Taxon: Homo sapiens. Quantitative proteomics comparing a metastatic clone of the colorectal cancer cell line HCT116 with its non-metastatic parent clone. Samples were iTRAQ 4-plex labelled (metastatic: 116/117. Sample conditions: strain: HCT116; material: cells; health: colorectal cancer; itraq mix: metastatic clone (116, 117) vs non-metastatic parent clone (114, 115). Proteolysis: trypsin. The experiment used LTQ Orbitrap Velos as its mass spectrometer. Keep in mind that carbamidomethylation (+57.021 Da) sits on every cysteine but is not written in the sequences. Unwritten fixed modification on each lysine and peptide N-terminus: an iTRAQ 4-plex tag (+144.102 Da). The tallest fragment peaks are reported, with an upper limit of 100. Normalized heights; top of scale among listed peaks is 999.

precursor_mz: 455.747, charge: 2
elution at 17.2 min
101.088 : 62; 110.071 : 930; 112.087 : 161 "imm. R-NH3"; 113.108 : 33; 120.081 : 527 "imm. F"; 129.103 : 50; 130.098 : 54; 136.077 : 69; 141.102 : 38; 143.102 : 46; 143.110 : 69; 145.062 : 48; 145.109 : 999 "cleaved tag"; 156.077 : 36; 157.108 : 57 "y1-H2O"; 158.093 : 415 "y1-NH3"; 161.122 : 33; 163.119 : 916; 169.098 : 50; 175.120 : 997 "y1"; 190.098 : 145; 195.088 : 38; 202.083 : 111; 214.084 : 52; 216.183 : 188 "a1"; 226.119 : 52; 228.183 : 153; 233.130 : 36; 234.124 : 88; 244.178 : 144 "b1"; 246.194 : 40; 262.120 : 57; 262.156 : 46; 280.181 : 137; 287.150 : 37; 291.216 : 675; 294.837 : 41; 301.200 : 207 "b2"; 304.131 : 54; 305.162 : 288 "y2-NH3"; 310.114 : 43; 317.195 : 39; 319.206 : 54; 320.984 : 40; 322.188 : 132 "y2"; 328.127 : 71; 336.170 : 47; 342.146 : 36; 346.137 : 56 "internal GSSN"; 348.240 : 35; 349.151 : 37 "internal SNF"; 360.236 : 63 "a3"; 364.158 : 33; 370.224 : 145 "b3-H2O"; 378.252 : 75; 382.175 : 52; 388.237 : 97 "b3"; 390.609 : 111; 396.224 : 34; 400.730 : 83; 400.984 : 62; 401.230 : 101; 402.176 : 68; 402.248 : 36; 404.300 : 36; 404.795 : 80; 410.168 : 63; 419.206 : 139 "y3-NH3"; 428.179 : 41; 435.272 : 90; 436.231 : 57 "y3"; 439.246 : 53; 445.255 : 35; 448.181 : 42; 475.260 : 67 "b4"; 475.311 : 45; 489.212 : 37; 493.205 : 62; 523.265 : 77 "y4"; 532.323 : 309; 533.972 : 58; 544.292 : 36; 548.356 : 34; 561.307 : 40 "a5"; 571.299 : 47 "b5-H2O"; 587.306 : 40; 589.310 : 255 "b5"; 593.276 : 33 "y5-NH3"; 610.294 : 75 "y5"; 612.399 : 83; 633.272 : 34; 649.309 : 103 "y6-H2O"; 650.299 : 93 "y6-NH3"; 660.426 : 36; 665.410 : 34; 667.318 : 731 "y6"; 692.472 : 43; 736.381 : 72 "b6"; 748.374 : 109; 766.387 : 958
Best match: VGSSNFR - 99%
PTMs: only the fixed ones; Calculated monoisotopic mass: 909.4790 Da; Intensity explained: 45%; Cleavages seen: 6 of 6; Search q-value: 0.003; Protein: Keratin, type II cytoskeletal 8 (KRT8, P05787); Location: 41-47; Organism: Homo sapiens; Observed mass: 909.479 Da; Order taken from the database: none